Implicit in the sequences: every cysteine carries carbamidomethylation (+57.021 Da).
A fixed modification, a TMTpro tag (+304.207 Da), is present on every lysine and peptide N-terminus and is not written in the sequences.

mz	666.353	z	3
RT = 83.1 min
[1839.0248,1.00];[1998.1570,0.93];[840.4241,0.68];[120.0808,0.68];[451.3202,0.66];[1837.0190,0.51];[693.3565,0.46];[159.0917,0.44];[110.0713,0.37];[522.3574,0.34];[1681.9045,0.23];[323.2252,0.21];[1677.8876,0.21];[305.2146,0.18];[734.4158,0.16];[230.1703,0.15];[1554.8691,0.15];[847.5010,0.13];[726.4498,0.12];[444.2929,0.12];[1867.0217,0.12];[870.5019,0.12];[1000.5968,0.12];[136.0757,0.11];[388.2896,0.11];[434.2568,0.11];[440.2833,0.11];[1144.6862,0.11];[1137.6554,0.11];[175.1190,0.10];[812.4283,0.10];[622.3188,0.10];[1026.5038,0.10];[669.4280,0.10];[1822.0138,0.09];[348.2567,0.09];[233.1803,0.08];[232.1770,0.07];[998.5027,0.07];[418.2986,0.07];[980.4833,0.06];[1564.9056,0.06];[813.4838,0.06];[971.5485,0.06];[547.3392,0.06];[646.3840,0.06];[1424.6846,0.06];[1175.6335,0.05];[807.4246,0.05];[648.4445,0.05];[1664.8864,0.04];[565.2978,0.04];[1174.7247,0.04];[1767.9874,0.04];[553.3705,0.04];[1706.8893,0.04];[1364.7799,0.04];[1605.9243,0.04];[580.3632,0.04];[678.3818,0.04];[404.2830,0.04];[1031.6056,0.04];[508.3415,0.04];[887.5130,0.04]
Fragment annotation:
b5+ 840.4241
imm. F 120.0808
y1+ 451.3202
b4+ 693.3565
imm. W 159.0917
y2+ 522.3574
whole tag 305.2146
y4+ 726.4498
y6+ 870.5019
b1+ 434.2568
a5+ 812.4283
b3+ 622.3188
b6+ 1026.5038
y3+ 669.4280
a6+ 998.5027
y5+ 813.4838
y7+ 971.5485
b2+ 565.2978
Peptide: EMGAFWTGSGFAK (99%)
Elemental formula: C80[13C]14H139N17[15N]4O24S
Share of listed intensity explained: 41%
Backbone bonds with an ion: 12 of 12
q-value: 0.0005
Protein match: Similar to SPPL2b; presenilin-like protein 1, isoform CRA_a (RGD1308556, A6K8E4)
Protein positions: 335-347
Species: Rattus norvegicus
Observed mass: 1996.037 Da
Order not fixed by the main ion series: none

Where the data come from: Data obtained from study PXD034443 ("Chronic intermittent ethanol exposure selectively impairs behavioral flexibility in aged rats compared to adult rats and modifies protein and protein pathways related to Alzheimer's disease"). Sample origin: Rattus norvegicus. The sample was digested using trypsin. Spectra were acquired on Q Exactive HF.